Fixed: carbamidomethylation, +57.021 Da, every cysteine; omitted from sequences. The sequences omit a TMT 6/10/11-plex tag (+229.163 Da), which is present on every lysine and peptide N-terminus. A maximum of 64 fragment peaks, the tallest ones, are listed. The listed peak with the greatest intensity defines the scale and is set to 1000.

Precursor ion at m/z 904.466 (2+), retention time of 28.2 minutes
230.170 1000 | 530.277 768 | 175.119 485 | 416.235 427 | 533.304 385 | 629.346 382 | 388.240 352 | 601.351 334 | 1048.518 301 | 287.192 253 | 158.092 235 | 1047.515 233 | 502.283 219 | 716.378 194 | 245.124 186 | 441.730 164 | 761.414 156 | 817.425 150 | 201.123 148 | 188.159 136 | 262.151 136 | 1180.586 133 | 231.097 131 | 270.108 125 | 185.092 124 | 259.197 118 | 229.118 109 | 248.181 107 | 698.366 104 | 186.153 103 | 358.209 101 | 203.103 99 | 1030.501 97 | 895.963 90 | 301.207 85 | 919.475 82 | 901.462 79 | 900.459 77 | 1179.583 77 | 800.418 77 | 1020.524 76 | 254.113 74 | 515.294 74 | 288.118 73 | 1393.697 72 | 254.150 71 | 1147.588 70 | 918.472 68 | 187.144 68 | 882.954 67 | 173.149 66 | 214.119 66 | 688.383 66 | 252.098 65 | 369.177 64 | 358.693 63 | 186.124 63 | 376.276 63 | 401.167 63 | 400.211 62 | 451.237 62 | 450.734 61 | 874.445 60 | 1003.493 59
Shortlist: {"GENVSTTEVEGTLSR": "99%"}
Modifications: only the fixed ones | Formula: C71[13C]4H127N20[15N]O30 | Calculated mass: 1806.9162 Da | Bond coverage: 11 of 14 | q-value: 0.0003 | Neutral mass: 1806.917 Da | Stretches of unproven order: V9-E10, G11-L13
Labelled peaks: 158.092 y1-NH3 | 175.119 y1 | 185.092 TT-H2O internal | 186.124 NV-CO internal | 201.123 LS internal | 203.103 TT internal | 214.119 NV internal | 229.118 EV internal | 230.170 whole tag | 231.097 TE internal | 245.124 y2-NH3 | 259.197 a1 | 262.151 y2 | 270.108 EGT-H2O internal | 287.192 b1 | 288.118 EGT internal | 358.209 y3-NH3 | 388.240 a2 | 416.235 b2 | 502.283 a3 | 515.294 y5-H2O | 530.277 b3 | 533.304 y5 | 601.351 a4 | 629.346 b4 | 688.383 a5 | 698.366 b5-H2O | 716.378 b5 | 761.414 y7 | 817.425 b6 | 900.459 b7-H2O | 901.462 b7-H2O 13C | 918.472 b7 | 1047.515 b8 | 1048.518 b8 13C | 1179.583 y11

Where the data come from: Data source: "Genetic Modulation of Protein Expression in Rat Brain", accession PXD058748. This sample is of Rattus norvegicus origin. Recorded for this sample: material: whole brain. The peptides result from digestion with trypsin. Spectra were recorded on Orbitrap Fusion using HCD fragmentation.